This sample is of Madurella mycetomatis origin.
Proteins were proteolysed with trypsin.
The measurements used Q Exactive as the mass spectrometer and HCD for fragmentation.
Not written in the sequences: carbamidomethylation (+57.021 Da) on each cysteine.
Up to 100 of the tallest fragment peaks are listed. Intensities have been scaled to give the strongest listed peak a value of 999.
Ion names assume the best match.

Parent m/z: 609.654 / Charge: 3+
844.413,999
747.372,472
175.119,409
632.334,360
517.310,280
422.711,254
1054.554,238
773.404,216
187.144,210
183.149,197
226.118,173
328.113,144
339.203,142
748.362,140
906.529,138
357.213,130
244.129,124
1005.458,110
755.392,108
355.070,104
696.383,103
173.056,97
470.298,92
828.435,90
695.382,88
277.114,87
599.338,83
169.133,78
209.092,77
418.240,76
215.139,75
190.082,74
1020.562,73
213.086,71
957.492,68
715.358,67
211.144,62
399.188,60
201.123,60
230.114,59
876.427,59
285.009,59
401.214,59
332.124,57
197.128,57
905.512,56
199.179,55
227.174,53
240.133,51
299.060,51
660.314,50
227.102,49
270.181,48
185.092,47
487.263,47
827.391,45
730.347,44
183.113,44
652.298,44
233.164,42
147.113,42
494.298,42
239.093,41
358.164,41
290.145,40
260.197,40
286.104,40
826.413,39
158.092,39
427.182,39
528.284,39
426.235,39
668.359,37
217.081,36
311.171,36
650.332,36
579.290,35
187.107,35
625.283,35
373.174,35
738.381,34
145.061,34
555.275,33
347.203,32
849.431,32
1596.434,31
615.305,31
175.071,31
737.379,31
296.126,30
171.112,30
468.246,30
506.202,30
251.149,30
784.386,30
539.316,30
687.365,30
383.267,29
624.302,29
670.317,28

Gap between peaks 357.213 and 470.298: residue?
The observed gap, 113.085, agrees with the residue mass of leucine or isoleucine (L/I), 113.084.

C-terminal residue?
Arginine [R].

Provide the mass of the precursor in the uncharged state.
That works out to 1825.940 Da: (m/z − 1.00728) × 3.

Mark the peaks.
175.119 is y1 +R, 290.145 is y2 +D, 418.240 is y3 +K, 517.310 is y4 +V, 632.334 is y5 +D, 844.413 is y7 +PD, 422.711 is y7²⁺, 957.492 is y8 +L, 1054.554 is y9 +P, 244.129 is b2 +DK, 357.213 is b3 +L, 470.298 is b4 +L, 773.404 is b7 +SSE, 158.092 is y1-NH3, 401.214 is y3-NH3, 615.305 is y5-NH3, 826.413 is y7-H2O, 827.391 is y7-NH3, 226.118 is b2-H2O, 227.102 is b2-NH3, 339.203 is b3-H2O, 539.316 is b5-H2O, 755.392 is b7-H2O, 175.071 is internal-SS, 183.113 is internal-LS-H2O, 183.149 is internal-PL-CO, 185.092 is internal-PD-CO, 199.179 is internal-LL-CO, 201.123 is internal-LS, 211.144 is internal-PL, 213.086 is internal-PD, 217.081 is internal-SE, 227.174 is internal-LL, 328.113 is internal-PDD, 427.182 is internal-PDDV, 555.275 is internal-PDDVK

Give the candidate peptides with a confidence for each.
- DKLLSSEPLPDDVKDR 0.99

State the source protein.
Apoptosis-inducing factor 2 (MMYC01_202532, A0A175W9P9), residues 212 to 227.